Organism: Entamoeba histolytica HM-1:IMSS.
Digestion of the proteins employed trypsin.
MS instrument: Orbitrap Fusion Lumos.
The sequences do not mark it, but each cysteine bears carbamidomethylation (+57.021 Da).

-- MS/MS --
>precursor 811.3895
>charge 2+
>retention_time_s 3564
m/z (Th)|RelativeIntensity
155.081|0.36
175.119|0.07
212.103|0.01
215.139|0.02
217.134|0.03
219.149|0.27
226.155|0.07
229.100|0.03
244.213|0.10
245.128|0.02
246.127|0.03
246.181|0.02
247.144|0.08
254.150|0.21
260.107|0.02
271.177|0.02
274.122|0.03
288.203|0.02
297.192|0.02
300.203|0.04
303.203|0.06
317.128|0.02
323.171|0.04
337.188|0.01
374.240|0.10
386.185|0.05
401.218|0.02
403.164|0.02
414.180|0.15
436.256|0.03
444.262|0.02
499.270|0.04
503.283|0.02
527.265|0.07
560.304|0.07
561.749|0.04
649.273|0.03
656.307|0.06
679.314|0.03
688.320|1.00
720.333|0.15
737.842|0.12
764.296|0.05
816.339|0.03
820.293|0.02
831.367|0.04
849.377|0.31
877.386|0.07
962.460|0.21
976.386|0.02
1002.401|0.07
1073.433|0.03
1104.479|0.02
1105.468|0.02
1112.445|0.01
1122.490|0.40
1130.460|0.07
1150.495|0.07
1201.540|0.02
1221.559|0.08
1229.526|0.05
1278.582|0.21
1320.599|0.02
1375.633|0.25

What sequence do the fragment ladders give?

The precursor is at m/z 811.3895, its charge is 2+, and its neutral mass is 1620.764 Da.

Take water plus a proton (19.018) as the start and read the y series from the C-terminus:
y2 246.181: +227.163 = maybe K + V; order not shown
y3 303.203: +57.022 = G
y4 374.240: +71.037 = A
y5 503.283: +129.043 = E
y6 560.304: +57.021 = G
y7 720.333: +160.029 = C(+57.02)
y8 849.377: +129.044 = E
y9 962.460: +113.083 = L/I
y10 1122.490: +160.030 = C(+57.02)
y11 1221.559: +99.069 = V
y12 1278.582: +57.023 = G
y13 1375.633: +97.051 = P
MH+ minus the last y ion: 246.14 = maybe F + V; order not shown

b series, read from the N-terminus, starting from a proton (1.007):
b2 247.144: +246.137 = maybe F + V; order not shown
b4 401.218: +154.074 = maybe G + P; order not shown

Partial sequence: (246.137 Da)PGVCLECGEAG(227.163 Da). L stands for leucine or isoleucine, which have the same mass.

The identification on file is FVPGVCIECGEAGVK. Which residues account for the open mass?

The gap of 246.137 is FV, calculated 246.137.
The gap of 227.163 is VK, calculated 227.163.
The peptide's calculated mass is 1620.764 Da.

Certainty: very strong, 99%
Fragment annotation:
688.32 → y13²⁺
1122.49 → y10
155.08 → int. PG
849.38 → y8
219.15 → a2
1375.63 → y13
1278.58 → y12
962.46 → y9
254.15 → int. VPG
720.33 → y7
414.18 → int. PGVC
374.24 → y4
247.14 → b2
1221.56 → y11
527.27 → int. PGVCI
560.30 → y6
656.31 → int. PGVCIE
303.20 → y3
831.37 → y8-H2O
561.75 → y10²⁺
679.31 → y13-H2O²⁺
246.13 → int. CI-CO
274.12 → int. CI
260.11 → int. VC
1105.47 → y10-NH3
317.13 → int. GVC
246.18 → y2
401.22 → b4
503.28 → y5
403.16 → int. CIE
1104.48 → y10-H2O